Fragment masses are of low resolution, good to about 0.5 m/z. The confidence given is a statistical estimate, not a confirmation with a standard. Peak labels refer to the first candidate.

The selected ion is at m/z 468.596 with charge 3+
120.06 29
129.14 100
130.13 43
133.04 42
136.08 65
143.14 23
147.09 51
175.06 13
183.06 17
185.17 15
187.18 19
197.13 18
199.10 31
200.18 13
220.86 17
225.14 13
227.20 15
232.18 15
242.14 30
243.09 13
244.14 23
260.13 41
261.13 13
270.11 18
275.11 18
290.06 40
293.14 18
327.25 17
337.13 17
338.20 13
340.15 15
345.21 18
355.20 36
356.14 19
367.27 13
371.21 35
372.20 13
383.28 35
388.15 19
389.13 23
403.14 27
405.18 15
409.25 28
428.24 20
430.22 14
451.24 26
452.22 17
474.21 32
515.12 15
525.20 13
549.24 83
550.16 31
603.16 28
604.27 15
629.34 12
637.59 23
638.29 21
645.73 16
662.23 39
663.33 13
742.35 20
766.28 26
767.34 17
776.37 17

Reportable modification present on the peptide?
Yes. Reportable: carbamidomethylation on C5 and carbamidomethylation on C8.

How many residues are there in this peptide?
Its length is 11 residues.

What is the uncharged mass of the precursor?
A neutral mass of 1402.766 Da follows from (m/z − 1.00728) × 3.

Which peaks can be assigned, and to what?
129.14 y1-H2O | 549.24 y4 | 147.09 y1 | 260.13 y2 | 662.23 y5 | 355.20 b3 | 550.16 y4 iso1 | 242.14 b2 | 451.24 b4-NH3 | 389.13 y3 or y6^2 | 742.35 b6 | 428.24 b7^2 | 275.11 y4^2 | 776.37 y6 | 327.25 a3 | 645.73 y10^2 | 225.14 b2-NH3 | 525.20 y8^2 | 663.33 y5 iso1 | 629.34 b10^2

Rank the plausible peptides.
IKLIC[+57.0215]NLC[+57.0215]EIK
Conf.: secure

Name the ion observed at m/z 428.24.
Peak at m/z 428.24, assigned b7^2: the first 7 residues (IKLICNL), charge 2+.

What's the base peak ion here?
Ion y1-H2O is the peak at m/z 129.14: the last residue (K), charge 1+ after loss of water.